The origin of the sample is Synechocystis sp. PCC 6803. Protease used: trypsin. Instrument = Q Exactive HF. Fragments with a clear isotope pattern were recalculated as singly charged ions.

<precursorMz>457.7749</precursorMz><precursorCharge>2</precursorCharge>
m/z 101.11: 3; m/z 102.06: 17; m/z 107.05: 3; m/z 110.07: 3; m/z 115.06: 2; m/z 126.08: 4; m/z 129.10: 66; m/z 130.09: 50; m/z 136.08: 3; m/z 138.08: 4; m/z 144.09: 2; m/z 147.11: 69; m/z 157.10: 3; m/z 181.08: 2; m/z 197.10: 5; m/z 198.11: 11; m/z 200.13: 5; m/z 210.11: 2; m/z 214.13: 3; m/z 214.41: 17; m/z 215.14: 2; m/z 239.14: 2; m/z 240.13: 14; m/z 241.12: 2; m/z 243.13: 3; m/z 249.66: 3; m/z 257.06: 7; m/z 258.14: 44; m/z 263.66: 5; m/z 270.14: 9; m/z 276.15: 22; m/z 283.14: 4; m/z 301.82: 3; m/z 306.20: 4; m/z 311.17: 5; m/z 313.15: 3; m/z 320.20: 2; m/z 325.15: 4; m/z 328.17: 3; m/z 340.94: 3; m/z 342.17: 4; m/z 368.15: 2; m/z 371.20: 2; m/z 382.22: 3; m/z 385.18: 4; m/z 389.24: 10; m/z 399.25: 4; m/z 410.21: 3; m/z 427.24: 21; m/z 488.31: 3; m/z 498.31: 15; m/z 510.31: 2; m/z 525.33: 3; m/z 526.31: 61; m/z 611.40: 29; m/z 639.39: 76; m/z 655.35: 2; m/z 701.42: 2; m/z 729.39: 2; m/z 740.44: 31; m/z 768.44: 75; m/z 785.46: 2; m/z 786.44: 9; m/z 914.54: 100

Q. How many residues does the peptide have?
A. It has 8 residues.

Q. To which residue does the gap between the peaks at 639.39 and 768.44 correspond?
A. Peak-to-peak difference 129.05; matches glutamate (E), residue mass 129.04.

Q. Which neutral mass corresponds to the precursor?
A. Applying (m/z − 1.00728) × 2 yields 913.535 Da.

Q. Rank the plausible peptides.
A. GRNVVLEK
Probability correct: 99%

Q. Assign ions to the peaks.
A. imm(K) = 101.11, imm(E) = 102.06, y1-H2O = 129.10, y1-NH3 = 130.09, y1 = 147.11, b2-NH3 = 197.10, b2 = 214.13, int LE-CO = 215.14, int LE = 243.13, y2-H2O = 258.14, b5^2 = 263.66, y2 = 276.15, b6^2 = 320.20, b3 = 328.17, y3 = 389.24, a4 = 399.25, b4-NH3 = 410.21, b4 = 427.24, y4 = 488.31, a5 = 498.31, b5 = 526.31, a6 = 611.40, b6 = 639.39, y6 = 701.42, a7 = 740.44, b7 = 768.44, parent = 914.54

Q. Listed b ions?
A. b2, b3, b4, b5, b6 and b7.

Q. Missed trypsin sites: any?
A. 1, located after R2.

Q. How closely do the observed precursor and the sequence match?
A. The computed m/z is 457.7745; the error is therefore +0.8 ppm.

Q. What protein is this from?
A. Chaperonin GroEL 1 (groEL1, Q05972), residues 34 to 41.